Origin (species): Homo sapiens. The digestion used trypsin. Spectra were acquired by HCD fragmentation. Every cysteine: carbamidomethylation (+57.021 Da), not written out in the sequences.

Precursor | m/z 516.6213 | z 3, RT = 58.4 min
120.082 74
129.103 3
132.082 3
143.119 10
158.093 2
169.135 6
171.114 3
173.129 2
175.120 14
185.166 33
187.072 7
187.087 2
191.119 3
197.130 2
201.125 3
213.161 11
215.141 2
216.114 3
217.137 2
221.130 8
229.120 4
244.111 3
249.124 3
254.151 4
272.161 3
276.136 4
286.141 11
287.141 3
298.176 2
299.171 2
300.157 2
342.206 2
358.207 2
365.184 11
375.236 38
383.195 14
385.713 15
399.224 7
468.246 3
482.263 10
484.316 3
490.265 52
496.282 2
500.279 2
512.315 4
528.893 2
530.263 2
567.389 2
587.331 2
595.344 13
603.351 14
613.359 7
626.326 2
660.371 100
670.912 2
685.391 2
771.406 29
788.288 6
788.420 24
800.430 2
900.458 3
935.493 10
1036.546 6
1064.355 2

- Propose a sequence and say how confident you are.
  IVEGLTFQGLDSLR (99%)

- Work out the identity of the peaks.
  120.082 Imm-F, 143.119 int. GL-CO, 158.093 y1-NH3, 171.114 int. GL, 173.129 int. SL-CO, 175.120 y1, 185.166 a2, 187.072 int. EG, 197.130 int. LT-H2O, 201.125 int. SL, 213.161 b2, 215.141 int. LT, 221.130 int. TF-CO, 229.120 int. VE, 249.124 int. TF, 254.151 int. GLT-H2O, 272.161 int. GLT, 276.136 int. FQ, 286.141 int. VEG, 299.171 int. QGL, 300.157 int. EGL, 342.206 b3, 358.207 y3-NH3, 375.236 y3, 385.713 y7-H2O++, 399.224 b4, 468.246 y8++, 484.316 a5, 490.265 y4, 512.315 b5, 595.344 b6-H2O, 603.351 y5, 613.359 b6, 660.371 y6, 771.406 y7-NH3, 788.420 y7, 935.493 y8, 1036.546 y9

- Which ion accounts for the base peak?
  m/z 660.371 is identified as y6, representing the last 6 residues (GLDSLR), charge 1+.

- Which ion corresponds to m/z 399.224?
  Identity of m/z 399.224: b4 - the first 4 residues (IVEG), charge 1+.

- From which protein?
  Leucine-rich repeats and immunoglobulin-like domains protein 2 (LRIG2, O94898), residues 229 to 242.

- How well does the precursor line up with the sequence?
  A theoretical m/z of 516.6191 puts the error at +4.2 ppm.